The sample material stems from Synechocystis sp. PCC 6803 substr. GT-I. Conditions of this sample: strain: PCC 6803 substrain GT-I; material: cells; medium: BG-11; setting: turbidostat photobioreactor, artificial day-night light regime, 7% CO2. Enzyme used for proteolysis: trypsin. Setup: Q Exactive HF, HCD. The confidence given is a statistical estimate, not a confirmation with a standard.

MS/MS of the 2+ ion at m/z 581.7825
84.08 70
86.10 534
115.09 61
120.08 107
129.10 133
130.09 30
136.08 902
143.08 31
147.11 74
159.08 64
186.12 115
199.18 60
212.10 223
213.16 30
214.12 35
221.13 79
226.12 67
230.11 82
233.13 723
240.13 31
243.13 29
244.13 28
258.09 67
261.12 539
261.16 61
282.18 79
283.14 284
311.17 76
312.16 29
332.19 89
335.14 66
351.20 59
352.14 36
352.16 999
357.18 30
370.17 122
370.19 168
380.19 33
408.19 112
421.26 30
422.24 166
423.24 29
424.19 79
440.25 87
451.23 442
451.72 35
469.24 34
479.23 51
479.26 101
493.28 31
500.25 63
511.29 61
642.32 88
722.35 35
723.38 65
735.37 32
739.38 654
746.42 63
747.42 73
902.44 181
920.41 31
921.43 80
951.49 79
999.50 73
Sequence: YPYPYFANK
Estimated confidence: very strong, 99%
Theoretical neutral mass: 1161.5495 Da; Explained intensity: 49%; Bond coverage: 8 of 8; Source protein: Sll1387 protein (sll1387, P74150); Residues: 154-162
Peak annotations: 147.11 y1; 261.16 y2; 332.19 y3; 479.26 y4; 240.13 y4++; 642.32 y5; 739.38 y6; 370.19 y6++; 902.44 y7; 451.72 y7++; 999.50 y8; 500.25 y8++; 261.12 b2; 424.19 b3; 129.10 y1-H2O; 130.09 y1-NH3; 244.13 y2-NH3; 722.35 y6-NH3; 233.13 a2; 408.19 internal PYF; 479.23 internal PYFA; 84.08 imm K-NH3; 120.08 imm F; 136.08 imm Y